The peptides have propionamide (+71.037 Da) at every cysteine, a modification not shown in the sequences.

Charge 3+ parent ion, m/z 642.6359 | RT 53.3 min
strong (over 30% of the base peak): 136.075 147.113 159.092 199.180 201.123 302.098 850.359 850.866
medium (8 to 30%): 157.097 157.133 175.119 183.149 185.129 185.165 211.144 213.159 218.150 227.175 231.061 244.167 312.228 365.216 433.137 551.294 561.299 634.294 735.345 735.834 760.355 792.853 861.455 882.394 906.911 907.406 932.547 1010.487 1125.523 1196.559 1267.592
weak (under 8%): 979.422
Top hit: LLDDAMAADKSDEWFAK, almost certain, 99%
Modified residues: none
Intensity explained: 66%
Cleavages seen: 13 of 16
Protein match: Glyoxalase domain-containing protein 4 (GLOD4, Q9HC38)
Precursor neutral mass: 1924.886 Da
Order not shown by the fragments: A5-M6, S11-E13
Assigned peaks:
  199.180 a(2)
  850.866 y(15)++ 13C
  201.123 y(2)-NH3
  302.098 internal DDA
  850.359 y(15)++
  159.092 W immonium
  147.113 y(1)
  1196.559 y(10)
  634.294 y(11)++
  227.175 b(2)
  218.150 y(2)
  1267.592 y(11)
  231.061 internal DD
  365.216 y(3)
  882.394 y(7)
  1125.523 y(9)
  792.853 y(14)++
  1010.487 y(8)
  551.294 y(4)
  735.345 y(13)++
  433.137 internal DDAM
  906.911 y(16)++

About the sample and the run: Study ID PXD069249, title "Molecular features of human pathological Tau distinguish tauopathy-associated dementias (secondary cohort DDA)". The biological material was derived from Homo sapiens. Sample details: material: brain tissue, Brodmann area 39; extract: sarkosyl-insoluble fraction; clinical group: progressive supranuclear palsy. The protein sample was treated with trypsin for digestion. Fragment spectra were generated by HCD and measured on Q Exactive HF.